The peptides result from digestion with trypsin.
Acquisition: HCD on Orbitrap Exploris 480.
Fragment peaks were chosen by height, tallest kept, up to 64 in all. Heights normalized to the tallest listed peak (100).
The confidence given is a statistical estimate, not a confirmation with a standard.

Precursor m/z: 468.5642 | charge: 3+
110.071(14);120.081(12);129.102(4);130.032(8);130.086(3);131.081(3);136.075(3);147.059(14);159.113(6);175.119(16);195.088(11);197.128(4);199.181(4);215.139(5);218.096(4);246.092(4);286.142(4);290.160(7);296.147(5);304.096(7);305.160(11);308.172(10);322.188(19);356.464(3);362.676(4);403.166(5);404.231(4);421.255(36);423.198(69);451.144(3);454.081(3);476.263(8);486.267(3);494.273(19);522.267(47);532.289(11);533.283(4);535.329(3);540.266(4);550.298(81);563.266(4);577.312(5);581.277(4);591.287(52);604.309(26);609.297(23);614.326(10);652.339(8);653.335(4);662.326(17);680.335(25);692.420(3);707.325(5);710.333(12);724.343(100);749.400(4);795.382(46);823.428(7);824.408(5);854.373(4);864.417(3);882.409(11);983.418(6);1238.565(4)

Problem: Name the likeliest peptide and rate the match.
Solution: HGLDVSAC(pam)EVFR
Est. probability: 90%
Runners-up: none

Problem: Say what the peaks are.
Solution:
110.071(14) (imm H);120.081(12) (imm F);129.102(4) (unassigned);130.032(8) (unassigned);130.086(3) (unassigned);131.081(3) (unassigned);136.075(3) (unassigned);147.059(14) (unassigned);159.113(6) (unassigned);175.119(16) (y1);195.088(11) (b2);197.128(4) (unassigned);199.181(4) (unassigned);215.139(5) (unassigned);218.096(4) (internal AC(pam)-28);246.092(4) (internal AC(pam));286.142(4) (internal GLD);290.160(7) (b3-18);296.147(5) (b6-18^2+);304.096(7) (internal C(pam)E);305.160(11) (y2-17);308.172(10) (b3);322.188(19) (y2);356.464(3) (unassigned);362.676(4) (y5^2+);403.166(5) (internal C(pam)EV);404.231(4) (y3-17);421.255(36) (y3);423.198(69) (b4);451.144(3) (unassigned);454.081(3) (unassigned);476.263(8) (unassigned);486.267(3) (unassigned);494.273(19) (a5);522.267(47) (b5);532.289(11) (y4-18);533.283(4) (unassigned);535.329(3) (unassigned);540.266(4) (unassigned);550.298(81) (y4);563.266(4) (unassigned);577.312(5) (unassigned);581.277(4) (unassigned);591.287(52) (b6-18);604.309(26) (unassigned);609.297(23) (b6);614.326(10) (unassigned);652.339(8) (a7);653.335(4) (unassigned);662.326(17) (b7-18);680.335(25) (b7);692.420(3) (unassigned);707.325(5) (unassigned);710.333(12) (unassigned);724.343(100) (y5);749.400(4) (unassigned);795.382(46) (y6);823.428(7) (unassigned);824.408(5) (unassigned);854.373(4) (unassigned);864.417(3) (unassigned);882.409(11) (y7);983.418(6) (b9);1238.565(4) (unassigned)